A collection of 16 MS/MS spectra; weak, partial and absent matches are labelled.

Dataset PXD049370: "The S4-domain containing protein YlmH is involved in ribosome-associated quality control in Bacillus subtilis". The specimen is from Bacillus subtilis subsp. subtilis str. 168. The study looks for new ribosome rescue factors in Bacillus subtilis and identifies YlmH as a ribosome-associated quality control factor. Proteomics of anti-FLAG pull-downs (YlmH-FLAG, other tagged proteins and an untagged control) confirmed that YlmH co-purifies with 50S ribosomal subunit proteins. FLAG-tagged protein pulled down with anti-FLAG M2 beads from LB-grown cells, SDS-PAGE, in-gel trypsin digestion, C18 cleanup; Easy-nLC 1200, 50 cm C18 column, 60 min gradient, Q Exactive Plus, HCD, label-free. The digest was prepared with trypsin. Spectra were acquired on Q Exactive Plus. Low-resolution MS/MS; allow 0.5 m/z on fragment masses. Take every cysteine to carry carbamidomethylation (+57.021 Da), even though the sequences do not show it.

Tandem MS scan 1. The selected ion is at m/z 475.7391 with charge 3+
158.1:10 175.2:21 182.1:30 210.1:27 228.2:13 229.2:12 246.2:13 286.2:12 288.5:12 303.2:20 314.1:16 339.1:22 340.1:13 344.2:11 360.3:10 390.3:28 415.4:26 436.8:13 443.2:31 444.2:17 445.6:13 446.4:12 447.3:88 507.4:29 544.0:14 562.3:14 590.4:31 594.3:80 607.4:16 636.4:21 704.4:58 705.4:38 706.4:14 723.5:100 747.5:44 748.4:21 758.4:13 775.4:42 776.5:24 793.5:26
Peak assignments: none
Rank 1: unknown

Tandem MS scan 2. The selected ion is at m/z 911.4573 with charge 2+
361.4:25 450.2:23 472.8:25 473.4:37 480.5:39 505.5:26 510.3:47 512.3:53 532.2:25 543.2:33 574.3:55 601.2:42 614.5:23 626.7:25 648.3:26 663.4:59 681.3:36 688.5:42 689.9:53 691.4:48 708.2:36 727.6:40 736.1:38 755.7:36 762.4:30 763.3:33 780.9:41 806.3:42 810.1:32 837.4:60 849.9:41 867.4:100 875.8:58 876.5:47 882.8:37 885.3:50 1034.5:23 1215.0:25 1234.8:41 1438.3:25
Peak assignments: none
Rank 1: not identified

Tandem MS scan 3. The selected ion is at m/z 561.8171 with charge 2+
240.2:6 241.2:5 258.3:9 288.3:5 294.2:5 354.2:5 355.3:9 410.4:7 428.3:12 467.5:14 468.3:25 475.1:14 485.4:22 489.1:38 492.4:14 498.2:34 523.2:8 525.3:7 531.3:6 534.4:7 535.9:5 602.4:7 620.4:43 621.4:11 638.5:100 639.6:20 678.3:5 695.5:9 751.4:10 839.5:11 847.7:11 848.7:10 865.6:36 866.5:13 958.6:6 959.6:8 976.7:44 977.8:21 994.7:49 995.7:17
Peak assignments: 240.2 is b2-H2O, 258.3 is b2, 467.5 is b4-H2O, 468.3 is b4-NH3, 485.4 is b4, 489.1 is b8 2+ or y8-H2O 2+, 492.4 is y4-H2O, 498.2 is y8 2+, 638.5 is y5, 639.6 is y5 13C, 847.7 is y7-H2O, 865.6 is y7, 866.5 is y7 13C, 958.6 is b8-H2O, 959.6 is b8-NH3, 976.7 is b8, 977.8 is b8 13C, 994.7 is y8, 995.7 is y8 13C
Rank 1: KEVQKEHPK
Match confidence: 50%

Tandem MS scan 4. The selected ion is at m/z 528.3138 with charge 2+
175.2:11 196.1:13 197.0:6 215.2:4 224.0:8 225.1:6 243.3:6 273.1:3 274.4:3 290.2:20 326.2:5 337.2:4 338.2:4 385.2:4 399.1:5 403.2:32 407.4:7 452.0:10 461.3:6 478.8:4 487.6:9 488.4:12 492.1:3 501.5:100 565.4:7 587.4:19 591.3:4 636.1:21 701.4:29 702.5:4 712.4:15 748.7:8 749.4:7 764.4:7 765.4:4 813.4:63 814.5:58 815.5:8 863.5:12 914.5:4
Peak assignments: 175.2 is y1, 273.1 is y2-NH3, 290.2 is y2, 337.2 is b3-H2O, 385.2 is y3-H2O, 403.2 is y3, 587.4 is y5, 701.4 is y6, 702.5 is y6 13C, 814.5 is y7, 815.5 is y7 13C, 863.5 is b8-H2O
Rank 1: QILNALIDR
Match confidence: 98%
Theoretical neutral mass: 1054.6135 Da

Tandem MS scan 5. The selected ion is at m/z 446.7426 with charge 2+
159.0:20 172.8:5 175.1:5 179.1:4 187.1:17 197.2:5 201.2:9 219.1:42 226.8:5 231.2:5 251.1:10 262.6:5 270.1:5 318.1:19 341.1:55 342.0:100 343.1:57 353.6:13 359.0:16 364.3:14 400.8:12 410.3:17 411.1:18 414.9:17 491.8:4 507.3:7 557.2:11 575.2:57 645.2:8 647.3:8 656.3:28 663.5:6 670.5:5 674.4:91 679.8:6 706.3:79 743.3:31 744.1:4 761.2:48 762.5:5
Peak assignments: none
Rank 1: unknown

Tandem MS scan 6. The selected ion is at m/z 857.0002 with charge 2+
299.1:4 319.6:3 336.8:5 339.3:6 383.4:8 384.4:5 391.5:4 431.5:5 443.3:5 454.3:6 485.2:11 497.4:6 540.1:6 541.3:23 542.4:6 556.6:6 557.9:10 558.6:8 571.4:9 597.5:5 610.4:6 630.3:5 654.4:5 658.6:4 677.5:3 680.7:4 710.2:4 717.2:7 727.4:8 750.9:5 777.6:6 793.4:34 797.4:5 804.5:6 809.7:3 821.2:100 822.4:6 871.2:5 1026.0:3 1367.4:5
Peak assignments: none
Rank 1: no confident match

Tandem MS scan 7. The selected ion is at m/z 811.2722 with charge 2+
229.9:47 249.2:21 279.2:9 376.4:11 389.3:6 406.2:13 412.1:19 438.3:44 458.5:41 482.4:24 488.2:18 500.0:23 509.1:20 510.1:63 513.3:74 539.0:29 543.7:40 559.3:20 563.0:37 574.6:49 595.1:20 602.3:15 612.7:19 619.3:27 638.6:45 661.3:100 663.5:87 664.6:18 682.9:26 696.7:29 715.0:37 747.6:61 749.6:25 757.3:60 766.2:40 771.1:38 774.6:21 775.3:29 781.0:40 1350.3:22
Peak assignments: none
Rank 1: no confident match

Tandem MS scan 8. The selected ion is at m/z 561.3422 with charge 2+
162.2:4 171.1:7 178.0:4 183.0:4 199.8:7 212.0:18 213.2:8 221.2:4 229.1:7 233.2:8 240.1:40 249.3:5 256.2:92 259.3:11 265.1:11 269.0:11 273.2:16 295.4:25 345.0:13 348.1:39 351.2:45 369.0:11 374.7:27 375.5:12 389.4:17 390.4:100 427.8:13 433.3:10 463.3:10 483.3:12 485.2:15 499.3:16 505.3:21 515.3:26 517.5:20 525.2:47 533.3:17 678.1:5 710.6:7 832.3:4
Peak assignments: none
Rank 1: unassigned

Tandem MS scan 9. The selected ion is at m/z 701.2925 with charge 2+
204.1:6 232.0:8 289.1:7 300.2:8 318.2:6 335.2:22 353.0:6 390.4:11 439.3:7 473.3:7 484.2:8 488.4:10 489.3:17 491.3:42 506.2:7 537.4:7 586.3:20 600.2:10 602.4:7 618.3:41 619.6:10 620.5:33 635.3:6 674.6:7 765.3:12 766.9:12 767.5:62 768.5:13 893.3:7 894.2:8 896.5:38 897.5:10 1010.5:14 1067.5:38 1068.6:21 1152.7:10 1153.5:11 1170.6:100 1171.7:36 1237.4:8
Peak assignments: none
Rank 1: unidentified

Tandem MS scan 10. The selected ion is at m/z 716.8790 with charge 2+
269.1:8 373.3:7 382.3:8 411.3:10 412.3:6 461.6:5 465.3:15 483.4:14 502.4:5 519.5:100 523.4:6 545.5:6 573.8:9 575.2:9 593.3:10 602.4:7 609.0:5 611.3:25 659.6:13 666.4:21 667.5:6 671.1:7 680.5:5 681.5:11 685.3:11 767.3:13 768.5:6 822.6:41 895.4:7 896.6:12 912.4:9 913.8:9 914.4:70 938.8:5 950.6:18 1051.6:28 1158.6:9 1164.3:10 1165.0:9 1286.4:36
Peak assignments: none
Rank 1: unknown

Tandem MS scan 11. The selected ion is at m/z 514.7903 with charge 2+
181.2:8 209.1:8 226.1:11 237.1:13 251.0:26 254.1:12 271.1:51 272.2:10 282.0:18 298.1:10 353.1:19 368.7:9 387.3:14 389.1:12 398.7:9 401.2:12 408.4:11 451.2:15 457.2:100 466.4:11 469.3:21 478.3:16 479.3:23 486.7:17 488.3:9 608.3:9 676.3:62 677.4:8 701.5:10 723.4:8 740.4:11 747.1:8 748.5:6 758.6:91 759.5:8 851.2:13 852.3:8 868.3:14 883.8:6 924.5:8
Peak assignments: none
Rank 1: no peptide assigned

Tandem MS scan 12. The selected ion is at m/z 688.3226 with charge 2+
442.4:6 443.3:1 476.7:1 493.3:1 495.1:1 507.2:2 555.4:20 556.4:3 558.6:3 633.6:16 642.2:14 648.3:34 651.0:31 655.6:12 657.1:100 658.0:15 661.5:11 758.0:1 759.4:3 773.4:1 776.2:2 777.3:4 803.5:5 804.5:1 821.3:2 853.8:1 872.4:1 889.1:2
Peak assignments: none
Rank 1: no reliable match

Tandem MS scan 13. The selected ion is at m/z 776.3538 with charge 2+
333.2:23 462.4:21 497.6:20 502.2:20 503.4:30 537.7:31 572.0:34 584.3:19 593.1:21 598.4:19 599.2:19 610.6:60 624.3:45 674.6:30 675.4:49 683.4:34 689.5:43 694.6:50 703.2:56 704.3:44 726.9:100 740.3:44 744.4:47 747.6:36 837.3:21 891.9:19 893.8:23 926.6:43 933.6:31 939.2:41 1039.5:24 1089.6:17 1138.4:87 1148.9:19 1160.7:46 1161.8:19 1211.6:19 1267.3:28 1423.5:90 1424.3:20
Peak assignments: none
Rank 1: no confident match

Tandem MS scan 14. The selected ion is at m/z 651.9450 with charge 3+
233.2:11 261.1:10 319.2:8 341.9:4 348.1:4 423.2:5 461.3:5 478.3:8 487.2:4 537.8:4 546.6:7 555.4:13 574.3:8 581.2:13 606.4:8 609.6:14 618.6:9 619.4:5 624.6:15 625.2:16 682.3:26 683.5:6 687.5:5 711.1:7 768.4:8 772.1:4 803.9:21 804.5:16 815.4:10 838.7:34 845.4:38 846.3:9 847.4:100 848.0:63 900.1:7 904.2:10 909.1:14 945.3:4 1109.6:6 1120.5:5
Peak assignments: 233.2 is a2, 261.1 is b2, 319.2 is y3, 341.9 is y6 2+, 348.1 is b3, 423.2 is y7 2+, 478.3 is y8-H2O 2+, 487.2 is y8 2+, 555.4 is b10 2+, 581.2 is y5, 618.6 is y10 2+, 682.3 is y6, 683.5 is y6 13C, 687.5 is b12 2+, 768.4 is y13 2+, 803.9 is y14 2+, 845.4 is y7, 846.3 is y7 13C, 904.2 is y16 2+, 1109.6 is b10, 1120.5 is y9
Rank 1: M(ox)LSADKGDFQYTM(ox)DGDK
Match confidence: 99%
Theoretical neutral mass: 1952.8132 Da

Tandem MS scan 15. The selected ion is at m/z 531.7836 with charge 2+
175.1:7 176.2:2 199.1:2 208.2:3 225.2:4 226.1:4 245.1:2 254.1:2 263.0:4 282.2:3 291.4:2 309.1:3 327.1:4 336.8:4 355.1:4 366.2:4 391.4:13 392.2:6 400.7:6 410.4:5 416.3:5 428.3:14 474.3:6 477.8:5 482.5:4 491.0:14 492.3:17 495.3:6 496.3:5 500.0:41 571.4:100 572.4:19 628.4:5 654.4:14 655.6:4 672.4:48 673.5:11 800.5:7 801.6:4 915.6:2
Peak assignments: 175.1 is y1, 245.1 is b2-H2O, 263.0 is b2, 336.8 is y6 2+, 492.3 is b4, 571.4 is y5, 572.4 is y5 13C, 654.4 is y6-H2O, 672.4 is y6, 673.5 is y6 13C, 800.5 is y7, 801.6 is y7 13C, 915.6 is y8
Rank 1: M(ox)DKTPVTVR
Match confidence: 99%
Theoretical neutral mass: 1061.5539 Da

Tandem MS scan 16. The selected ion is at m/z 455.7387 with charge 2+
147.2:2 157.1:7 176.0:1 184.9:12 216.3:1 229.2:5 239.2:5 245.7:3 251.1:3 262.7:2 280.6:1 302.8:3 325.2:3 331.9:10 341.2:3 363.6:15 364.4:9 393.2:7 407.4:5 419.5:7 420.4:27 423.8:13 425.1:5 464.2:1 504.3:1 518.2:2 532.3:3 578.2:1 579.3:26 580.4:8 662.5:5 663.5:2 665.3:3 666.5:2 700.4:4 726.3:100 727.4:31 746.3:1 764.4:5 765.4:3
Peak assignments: 157.1 is a2, 184.9 is b2, 229.2 is y2-NH3, 331.9 is b3, 363.6 is y6 2+, 393.2 is y3, 420.4 is y7 2+, 518.2 is b5, 579.3 is y5, 580.4 is y5 13C, 665.3 is b6, 666.5 is b6 13C, 726.3 is y6, 727.4 is y6 13C, 764.4 is b7, 765.4 is b7 13C
Rank 1: ALM(ox)DAFVK
Match confidence: 99%
Theoretical neutral mass: 909.4630 Da